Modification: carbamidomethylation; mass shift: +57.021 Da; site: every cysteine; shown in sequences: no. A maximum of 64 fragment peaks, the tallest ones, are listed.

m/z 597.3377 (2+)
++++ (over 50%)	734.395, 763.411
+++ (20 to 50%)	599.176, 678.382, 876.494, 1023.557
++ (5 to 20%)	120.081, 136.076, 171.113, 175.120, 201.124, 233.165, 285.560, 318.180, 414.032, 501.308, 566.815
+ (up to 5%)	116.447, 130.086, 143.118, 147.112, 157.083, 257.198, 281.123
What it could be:
1. VAFIDFGIVGR	99%
Modifications: none; Monoisotopic mass: 1192.6604 Da; Explained intensity: 57%; Backbone bonds with an ion: 5 of 10; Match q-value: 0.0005; Source protein: Protein kinase domain-containing protein (CHLRE_09g407801v5, A0A2K3DFD9); Order not shown by the fragments: V1-A2, D5-F6, G7-G10
What each peak is:
mz,ion
120.08,Imm-F
143.12,a2
171.11,b2
175.12,y1
318.18,b3
501.31,y5
763.41,y7
876.49,y8
1023.56,y9

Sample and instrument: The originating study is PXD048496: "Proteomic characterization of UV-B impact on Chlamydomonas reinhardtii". Taxon: Chlamydomonas reinhardtii. Proteins were subjected to digestion with trypsin. These spectra were measured on Q Exactive HF.